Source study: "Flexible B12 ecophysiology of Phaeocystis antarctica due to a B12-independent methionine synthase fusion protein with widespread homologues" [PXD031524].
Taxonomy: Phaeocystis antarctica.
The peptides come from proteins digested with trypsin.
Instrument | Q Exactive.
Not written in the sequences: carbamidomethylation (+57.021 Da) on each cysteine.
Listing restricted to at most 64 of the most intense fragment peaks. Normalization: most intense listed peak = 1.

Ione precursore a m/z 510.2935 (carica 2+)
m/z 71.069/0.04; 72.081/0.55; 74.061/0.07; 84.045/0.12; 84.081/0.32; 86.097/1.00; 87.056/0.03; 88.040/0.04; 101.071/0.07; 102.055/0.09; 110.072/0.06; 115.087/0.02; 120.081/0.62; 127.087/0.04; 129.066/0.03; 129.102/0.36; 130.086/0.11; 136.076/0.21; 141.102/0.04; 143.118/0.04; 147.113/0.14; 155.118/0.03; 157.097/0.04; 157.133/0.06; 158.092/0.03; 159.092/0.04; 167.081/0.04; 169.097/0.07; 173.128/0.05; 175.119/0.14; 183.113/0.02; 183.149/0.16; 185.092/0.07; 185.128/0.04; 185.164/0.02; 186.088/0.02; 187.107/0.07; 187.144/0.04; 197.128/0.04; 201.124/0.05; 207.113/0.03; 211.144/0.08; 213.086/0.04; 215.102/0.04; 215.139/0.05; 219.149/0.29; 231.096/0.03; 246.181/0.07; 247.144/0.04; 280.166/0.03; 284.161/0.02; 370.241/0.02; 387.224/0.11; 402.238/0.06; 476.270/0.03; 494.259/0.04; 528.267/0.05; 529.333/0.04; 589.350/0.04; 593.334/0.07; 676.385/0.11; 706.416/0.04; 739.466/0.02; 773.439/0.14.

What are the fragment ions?
147.113 (y1 +K), 246.181 (y2 +V), 476.270 (y4 +TE), 589.350 (y5 +L), 676.385 (y6 +S), 773.439 (y7 +P), 387.224 (y7++), 247.144 (b2 +FV), 129.102 (y1-H2O), 130.086 (y1-NH3), 219.149 (a2), 157.097 (int(PS-CO)), 167.081 (int(PS-H2O)), 173.128 (int(SL-CO)), 183.113 (int(SL-H2O)), 185.092 (int(PS)), 187.144 (int(LT-CO)), 197.128 (int(VP)), 201.124 (int(SL)), 213.086 (int(TE-H2O)), 215.139 (int(LT)), 231.096 (int(TE)), 284.161 (int(VPS)), 528.267 (int(PSLTE)), 72.081 (Imm-V), 74.061 (Imm-T), 84.045 (Imm-E-H2O), 84.081 (Imm-K-NH3), 86.097 (Imm-L/I), 102.055 (Imm-E), 120.081 (Imm-F)

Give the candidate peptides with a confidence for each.
FVPSLTEVK, 99%